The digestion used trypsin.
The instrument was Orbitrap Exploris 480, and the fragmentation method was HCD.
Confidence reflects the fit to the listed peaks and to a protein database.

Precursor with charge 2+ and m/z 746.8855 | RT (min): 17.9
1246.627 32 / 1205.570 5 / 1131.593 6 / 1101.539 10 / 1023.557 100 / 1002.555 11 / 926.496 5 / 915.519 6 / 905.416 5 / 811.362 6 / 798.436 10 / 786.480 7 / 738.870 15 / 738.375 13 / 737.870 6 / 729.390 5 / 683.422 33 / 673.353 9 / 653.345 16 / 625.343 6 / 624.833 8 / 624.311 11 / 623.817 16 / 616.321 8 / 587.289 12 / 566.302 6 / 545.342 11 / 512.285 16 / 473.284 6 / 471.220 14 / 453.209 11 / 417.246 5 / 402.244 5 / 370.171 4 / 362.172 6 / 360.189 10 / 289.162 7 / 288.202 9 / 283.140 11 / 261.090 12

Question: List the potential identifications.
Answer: FVDESEQIKELR
Probability: 0.99

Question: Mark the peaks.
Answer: 1246.63 = y10, 623.82 = y10²⁺, 738.87 = prec-NH3²⁺ iso1, 738.38 = prec-NH3²⁺, 1002.56 = y8, 545.34 = y4, 288.20 = y2, 673.35 = y11²⁺, 786.48 = y6, 566.30 = y9²⁺, 362.17 = b3, 915.52 = y7, 1131.59 = y9, 737.87 = prec-H2O²⁺, 417.25 = y3, 1205.57 = b10

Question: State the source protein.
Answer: FHA domain-containing protein (HNV28_18740, A0A7Y4IKP2), residues 198 to 209.

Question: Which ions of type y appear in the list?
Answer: y2, y3, y4, y6, y7, y8, y9, y10 and y11.

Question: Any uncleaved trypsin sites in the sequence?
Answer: The count is 1, after K9.

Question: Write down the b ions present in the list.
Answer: b3 and b10.